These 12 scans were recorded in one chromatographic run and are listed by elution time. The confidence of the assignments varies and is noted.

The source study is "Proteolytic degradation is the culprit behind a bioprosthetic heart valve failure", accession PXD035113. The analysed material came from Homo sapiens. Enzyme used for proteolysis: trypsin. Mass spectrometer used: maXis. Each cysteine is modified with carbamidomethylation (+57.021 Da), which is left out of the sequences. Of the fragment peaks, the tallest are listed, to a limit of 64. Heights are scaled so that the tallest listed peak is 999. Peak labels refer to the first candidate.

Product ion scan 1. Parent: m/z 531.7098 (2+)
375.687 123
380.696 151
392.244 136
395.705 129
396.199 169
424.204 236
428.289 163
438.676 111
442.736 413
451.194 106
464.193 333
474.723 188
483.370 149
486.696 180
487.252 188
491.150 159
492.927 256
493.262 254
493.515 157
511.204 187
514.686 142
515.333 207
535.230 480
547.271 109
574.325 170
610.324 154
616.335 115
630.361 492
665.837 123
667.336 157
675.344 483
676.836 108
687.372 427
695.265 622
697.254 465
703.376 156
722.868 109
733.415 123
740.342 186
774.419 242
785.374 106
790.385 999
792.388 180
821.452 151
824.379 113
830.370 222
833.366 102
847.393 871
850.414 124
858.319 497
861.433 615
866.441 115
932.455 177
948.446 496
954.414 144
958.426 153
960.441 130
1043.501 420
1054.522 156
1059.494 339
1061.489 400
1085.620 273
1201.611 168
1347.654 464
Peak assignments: 695.27 -> y5; 858.32 -> y6; 535.23 -> y4; 464.19 -> y3
Peptide call: GFYCAECR - highly likely, 90%
Probable co-eluting peptide: ITCSGDALPK (2+, m/z 531.27): 428.29 -> y4; 687.37 -> y7; 847.39 -> y8; 948.45 -> y9

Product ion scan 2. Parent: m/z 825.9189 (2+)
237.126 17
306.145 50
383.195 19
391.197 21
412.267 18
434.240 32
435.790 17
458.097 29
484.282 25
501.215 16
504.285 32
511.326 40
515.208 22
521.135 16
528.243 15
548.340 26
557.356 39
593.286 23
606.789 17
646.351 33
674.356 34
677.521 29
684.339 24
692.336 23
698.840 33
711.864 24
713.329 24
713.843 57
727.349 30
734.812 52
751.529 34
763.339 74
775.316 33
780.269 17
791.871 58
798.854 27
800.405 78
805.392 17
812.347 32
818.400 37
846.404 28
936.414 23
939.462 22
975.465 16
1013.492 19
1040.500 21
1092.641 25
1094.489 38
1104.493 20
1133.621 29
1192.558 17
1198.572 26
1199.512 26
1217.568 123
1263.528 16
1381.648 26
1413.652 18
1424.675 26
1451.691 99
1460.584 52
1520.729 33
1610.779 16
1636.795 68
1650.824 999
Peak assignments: 1650.82 -> precursor; 1217.57 -> y10; 1451.69 -> y12; 1094.49 -> b9; 434.24 -> b4; 846.40 -> y7; 1104.49 -> y9; 975.47 -> y8
Peptide call: AKAYLEEECPATLR - highly likely, 90%

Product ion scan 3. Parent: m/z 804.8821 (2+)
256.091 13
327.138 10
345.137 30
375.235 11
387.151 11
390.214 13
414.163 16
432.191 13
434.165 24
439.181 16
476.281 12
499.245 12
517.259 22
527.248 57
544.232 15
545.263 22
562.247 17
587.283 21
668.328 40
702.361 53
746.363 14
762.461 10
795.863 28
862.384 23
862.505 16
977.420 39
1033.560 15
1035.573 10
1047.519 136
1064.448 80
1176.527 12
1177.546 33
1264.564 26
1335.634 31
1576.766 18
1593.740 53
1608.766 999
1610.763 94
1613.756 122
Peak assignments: 1608.77 -> precursor; 1047.52 -> y10; 668.33 -> y12++; 1335.63 -> y12; 562.25 -> b4; 544.23 -> b4-H2O; 432.19 -> b7++
Peptide call: CICKPGFQLASDGR - about even, 60%
Probable co-eluting peptide: GSEASLSDCPSGAWGK (2+, m/z 804.85): 345.14 -> b4; 390.21 -> y3; 862.38 -> y8; 1064.45 -> y10; 1264.56 -> y12

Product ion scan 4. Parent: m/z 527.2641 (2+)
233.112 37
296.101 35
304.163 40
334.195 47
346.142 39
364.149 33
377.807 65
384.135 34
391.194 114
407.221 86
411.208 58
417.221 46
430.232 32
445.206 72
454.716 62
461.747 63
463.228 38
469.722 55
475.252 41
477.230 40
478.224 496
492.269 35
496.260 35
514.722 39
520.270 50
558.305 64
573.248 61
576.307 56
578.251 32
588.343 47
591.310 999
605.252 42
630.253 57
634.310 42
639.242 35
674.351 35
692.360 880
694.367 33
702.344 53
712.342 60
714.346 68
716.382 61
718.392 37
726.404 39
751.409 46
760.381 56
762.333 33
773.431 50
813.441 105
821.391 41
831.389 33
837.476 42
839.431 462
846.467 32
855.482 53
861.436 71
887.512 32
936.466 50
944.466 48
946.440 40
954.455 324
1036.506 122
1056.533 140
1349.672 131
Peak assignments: 591.31 -> y5; 692.36 -> y6; 478.22 -> y4; 839.43 -> y7; 954.46 -> y8; 391.19 -> y3; 445.21 -> b4-H2O; 411.21 -> y7-H2O++; 576.31 -> b5; 304.16 -> y2; 346.14 -> int. DFT-H2O; 674.35 -> y6-H2O; 364.15 -> int. DFT
Peptide call: VDFTLSSER - almost certain, 99%

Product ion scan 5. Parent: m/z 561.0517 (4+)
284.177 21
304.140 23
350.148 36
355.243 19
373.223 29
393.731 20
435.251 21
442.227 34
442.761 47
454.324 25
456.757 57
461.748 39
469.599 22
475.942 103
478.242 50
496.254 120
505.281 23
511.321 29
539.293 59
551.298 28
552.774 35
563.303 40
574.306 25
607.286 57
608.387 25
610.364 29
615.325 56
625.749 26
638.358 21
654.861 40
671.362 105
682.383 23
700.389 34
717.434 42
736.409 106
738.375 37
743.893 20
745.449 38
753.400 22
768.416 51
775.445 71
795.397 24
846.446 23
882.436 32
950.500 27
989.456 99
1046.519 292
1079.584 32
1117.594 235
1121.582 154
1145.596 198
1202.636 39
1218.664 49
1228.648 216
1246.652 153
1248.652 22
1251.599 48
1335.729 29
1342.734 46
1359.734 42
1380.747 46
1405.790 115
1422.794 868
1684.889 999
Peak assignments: 1046.52 -> b10; 1228.65 -> b12-H2O; 1145.60 -> b11; 1246.65 -> b12; 496.25 -> y4; 671.36 -> b13-H2O++; 607.29 -> y5-H2O; 615.33 -> b12-NH3++; 478.24 -> y4-H2O; 1342.73 -> b13-NH3; 1359.73 -> b13; 745.45 -> b7; 738.38 -> y6; 882.44 -> y8; 373.22 -> b7++; 608.39 -> b6; 795.40 -> y7; 304.14 -> y5-H2O++; 284.18 -> y2; 743.89 -> b15-NH3++; 355.24 -> b3
Peptide call: VVRVPGHEDGVTISGLEPDHK - highly likely, 90%

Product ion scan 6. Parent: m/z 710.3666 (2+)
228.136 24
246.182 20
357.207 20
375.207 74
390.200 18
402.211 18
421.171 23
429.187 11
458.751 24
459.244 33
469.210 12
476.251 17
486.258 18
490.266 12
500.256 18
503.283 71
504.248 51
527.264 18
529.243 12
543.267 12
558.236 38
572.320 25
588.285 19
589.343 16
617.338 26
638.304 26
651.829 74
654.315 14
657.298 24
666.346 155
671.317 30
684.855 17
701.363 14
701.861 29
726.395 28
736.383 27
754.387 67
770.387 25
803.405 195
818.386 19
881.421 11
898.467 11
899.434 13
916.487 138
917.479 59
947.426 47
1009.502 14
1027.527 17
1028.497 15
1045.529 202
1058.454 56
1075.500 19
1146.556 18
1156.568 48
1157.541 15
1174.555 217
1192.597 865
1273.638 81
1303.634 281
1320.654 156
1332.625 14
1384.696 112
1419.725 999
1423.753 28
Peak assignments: 1419.73 -> precursor; 1192.60 -> y9; 1303.63 -> y10-NH3; 1174.56 -> b9; 1045.53 -> b8; 803.41 -> y6; 1320.65 -> y10; 666.35 -> y5; 916.49 -> y7; 1273.64 -> b10; 375.21 -> b3; 651.83 -> y10-H2O++; 503.28 -> y4; 754.39 -> b6; 504.25 -> b4; 558.24 -> int. HYQE; 701.86 -> precursor-NH3++; 726.40 -> a6; 736.38 -> b6-H2O; 617.34 -> b5; 458.75 -> y7++; 228.14 -> b2; 421.17 -> int. YQE; 246.18 -> y2; 357.21 -> y3-H2O; 588.29 -> y9-NH3++; 1146.56 -> a9; 486.26 -> y4-NH3; 402.21 -> y6++; 527.26 -> int. FELH; 1027.53 -> y8-H2O; 476.25 -> a4; 1028.50 -> b8-NH3; 1157.54 -> b9-NH3; 701.36 -> precursor-H2O++; 899.43 -> b7-H2O; 429.19 -> int. HYQ; 898.47 -> y7-H2O
Peptide call: VQFELHYQEVK - almost certain, 99%

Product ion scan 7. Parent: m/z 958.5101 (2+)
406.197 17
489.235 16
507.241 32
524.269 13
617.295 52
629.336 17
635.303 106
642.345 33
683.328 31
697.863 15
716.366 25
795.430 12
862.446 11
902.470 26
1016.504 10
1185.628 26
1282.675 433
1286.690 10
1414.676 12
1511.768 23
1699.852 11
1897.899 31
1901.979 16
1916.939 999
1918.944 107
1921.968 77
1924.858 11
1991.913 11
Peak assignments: -
Peptide call: unidentified

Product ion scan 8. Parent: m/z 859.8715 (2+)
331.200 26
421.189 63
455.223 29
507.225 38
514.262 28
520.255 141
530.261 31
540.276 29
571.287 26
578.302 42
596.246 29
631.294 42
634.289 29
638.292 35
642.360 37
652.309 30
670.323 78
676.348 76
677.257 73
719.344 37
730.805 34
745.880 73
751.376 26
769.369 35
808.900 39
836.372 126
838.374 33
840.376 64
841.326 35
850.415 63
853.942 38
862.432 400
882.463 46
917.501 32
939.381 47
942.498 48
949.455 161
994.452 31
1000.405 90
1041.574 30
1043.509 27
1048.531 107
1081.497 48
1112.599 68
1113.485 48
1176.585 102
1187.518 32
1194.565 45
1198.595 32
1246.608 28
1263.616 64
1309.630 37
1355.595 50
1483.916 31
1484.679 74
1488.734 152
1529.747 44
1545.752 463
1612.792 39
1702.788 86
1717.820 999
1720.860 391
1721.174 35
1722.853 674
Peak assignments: 1000.41 -> y8; 840.38 -> y7; 1355.60 -> y12; 1113.49 -> y9; 719.34 -> b7; 638.29 -> y5; 331.20 -> y3
Peptide call: AYEGGQLCAMCFSPK - highly likely, 90%
Probable co-eluting peptide: TAGPQSQVLCGVVMDR (2+, m/z 859.42): 421.19 -> y3; 455.22 -> b5; 520.26 -> y4; 676.35 -> y6; 836.37 -> y7; 949.46 -> y8; 1048.53 -> y9; 1176.59 -> y10; 1198.60 -> b12; 1263.62 -> y11; 1488.73 -> y13; 1545.75 -> y14

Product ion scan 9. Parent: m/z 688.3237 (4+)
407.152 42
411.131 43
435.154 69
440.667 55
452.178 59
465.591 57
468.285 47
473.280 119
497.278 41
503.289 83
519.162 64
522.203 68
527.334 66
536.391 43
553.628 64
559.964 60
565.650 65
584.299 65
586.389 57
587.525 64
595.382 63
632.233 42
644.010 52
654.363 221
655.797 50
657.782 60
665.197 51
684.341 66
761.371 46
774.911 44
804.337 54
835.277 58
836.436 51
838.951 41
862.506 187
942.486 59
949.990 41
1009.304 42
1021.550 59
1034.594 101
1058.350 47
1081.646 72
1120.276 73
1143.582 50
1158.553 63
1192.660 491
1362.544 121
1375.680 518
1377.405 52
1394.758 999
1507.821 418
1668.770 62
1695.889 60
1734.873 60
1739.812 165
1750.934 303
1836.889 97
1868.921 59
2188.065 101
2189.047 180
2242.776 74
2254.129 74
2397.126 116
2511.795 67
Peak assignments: 1394.76 -> y13; 1507.82 -> y14; 1750.93 -> y16; 654.36 -> y12++; 2189.05 -> y19; 503.29 -> y14+++; 522.20 -> int. DYGW; 527.33 -> y5-H2O; 465.59 -> y13+++; 468.29 -> y8++; 838.95 -> y15-NH3++
Peptide call: NGFDQCDYGWLSDASVRHPVTVAR - highly likely, 90%

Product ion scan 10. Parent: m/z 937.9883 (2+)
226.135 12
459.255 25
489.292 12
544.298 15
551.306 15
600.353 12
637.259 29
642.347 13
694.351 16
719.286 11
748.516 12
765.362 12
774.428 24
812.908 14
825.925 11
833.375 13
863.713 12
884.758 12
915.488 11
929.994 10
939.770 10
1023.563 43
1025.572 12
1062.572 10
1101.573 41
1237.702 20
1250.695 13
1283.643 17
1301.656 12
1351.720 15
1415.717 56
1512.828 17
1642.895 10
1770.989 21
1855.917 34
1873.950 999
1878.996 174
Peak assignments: -
Peptide call: unassigned

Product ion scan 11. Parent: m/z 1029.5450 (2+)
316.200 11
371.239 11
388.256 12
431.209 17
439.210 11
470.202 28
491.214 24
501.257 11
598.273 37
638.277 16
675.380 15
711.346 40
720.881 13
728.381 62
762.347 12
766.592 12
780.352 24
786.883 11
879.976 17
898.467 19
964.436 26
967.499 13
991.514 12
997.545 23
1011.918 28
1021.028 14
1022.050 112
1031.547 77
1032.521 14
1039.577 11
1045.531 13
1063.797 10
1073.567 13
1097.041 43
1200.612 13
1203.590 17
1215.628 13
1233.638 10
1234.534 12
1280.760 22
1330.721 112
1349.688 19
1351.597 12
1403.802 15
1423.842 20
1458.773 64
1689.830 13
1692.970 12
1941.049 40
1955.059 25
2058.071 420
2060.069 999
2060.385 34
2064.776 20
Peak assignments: 1330.72 -> y13; 1458.77 -> y14; 728.38 -> b7; 711.35 -> b7-NH3; 470.20 -> b5-NH3; 997.55 -> precursor-CH4SO++; 675.38 -> y7; 1021.03 -> precursor-NH3++; 720.88 -> y14-H2O++
Peptide call: VAMANIQPQM(ox)LVAGATSIAR - about even, 60%

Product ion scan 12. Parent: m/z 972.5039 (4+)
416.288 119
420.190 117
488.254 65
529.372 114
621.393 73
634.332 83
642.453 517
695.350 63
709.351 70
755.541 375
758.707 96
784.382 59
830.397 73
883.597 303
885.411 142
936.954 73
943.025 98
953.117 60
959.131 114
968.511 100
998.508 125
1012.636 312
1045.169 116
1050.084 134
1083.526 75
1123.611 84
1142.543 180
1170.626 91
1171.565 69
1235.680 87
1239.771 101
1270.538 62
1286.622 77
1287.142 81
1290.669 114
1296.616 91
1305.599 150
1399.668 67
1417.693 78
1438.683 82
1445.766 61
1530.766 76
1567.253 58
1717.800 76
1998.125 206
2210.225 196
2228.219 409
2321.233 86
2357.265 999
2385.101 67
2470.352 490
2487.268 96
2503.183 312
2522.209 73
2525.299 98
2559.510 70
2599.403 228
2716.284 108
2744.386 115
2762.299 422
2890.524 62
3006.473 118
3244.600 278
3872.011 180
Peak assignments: 2357.27 -> y21; 642.45 -> y6; 2470.35 -> y22; 2762.30 -> b24; 2228.22 -> y20; 755.54 -> y7; 1012.64 -> y9; 883.60 -> y8; 1998.13 -> y18; 2210.23 -> y20-H2O; 1142.54 -> b10; 885.41 -> b7; 1050.08 -> y19++; 998.51 -> b8; 416.29 -> y4; 420.19 -> int. SGFQ; 529.37 -> y5; 959.13 -> b25+++; 1239.77 -> y11; 943.03 -> y17++; 758.71 -> b19+++; 1170.63 -> y21-NH3++; 1235.68 -> y22++; 1417.69 -> b12; 1530.77 -> b13; 936.95 -> b16-NH3++; 830.40 -> b14++; 709.35 -> b12++; 2385.10 -> b20-H2O; 1399.67 -> b12-H2O; 784.38 -> b6
Peptide call: VFDKYMTISGFQIEETIDRETSGNLEQLLLAVVK - highly likely, 90%